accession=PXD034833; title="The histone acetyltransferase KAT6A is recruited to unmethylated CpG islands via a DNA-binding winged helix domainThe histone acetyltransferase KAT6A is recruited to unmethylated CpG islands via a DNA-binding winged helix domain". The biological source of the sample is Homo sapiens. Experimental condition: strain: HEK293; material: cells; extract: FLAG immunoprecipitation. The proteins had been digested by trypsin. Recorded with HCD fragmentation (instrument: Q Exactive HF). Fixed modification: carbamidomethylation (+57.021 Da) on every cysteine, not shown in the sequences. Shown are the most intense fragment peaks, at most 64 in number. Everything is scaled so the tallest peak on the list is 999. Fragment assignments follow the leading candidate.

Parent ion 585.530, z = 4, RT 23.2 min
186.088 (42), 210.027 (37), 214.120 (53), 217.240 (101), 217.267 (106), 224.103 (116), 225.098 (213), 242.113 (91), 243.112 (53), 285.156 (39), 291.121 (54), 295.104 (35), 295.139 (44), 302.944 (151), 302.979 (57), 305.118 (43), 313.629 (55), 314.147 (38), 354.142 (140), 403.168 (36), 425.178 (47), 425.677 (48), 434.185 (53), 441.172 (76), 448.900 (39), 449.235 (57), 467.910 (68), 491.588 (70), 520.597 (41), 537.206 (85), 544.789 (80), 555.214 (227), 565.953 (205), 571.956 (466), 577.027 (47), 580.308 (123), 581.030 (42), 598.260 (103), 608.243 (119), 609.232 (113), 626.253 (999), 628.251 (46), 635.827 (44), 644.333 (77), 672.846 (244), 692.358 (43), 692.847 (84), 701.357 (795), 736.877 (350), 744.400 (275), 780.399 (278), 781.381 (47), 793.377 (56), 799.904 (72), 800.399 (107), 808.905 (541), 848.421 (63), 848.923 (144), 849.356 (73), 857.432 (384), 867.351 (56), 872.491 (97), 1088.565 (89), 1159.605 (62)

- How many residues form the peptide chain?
  It has 24 residues.

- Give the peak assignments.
  186.088  int(NA)
224.103  int(PGS-H2O)
225.098  b2
242.113  int(PGS)
305.118  b6-NH3++
313.629  b6++
314.147  int(AGGQ)
354.142  b3
425.178  b9-H2O++
425.677  b9-NH3++
434.185  b9++
441.172  b4
448.900  y13+++
449.235  y13+++ 13C
467.910  y14+++
491.588  y15+++
520.597  y16+++
537.206  b5-H2O
544.789  y10++
555.214  b5
571.956  y18+++
580.308  y11++
581.030  prec-H2O++++
598.260  a6
608.243  b6-H2O
609.232  b6-NH3
626.253  b6
635.827  y12-NH3++
644.333  y12++
672.846  y13++
692.358  y14-H2O++
692.847  y14-NH3++
701.357  y14++
736.877  y15++
744.400  y7
780.399  y16++
799.904  y17-H2O++
800.399  y17-NH3++
808.905  y17++
848.421  y18-H2O++
848.923  y18-NH3++
849.356  b9-H2O
857.432  y18++
867.351  b9
872.491  y8
1088.565  y10
1159.605  y11

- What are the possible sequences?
  SHESNAPGSAGGQASEKPREGTGK
Confidence: 0.99

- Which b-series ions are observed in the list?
  b2, b3, b4, b5, b6 and b9.

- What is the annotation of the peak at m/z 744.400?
  At m/z 744.400: y7, corresponding to the last 7 residues (PREGTGK), charge 1+.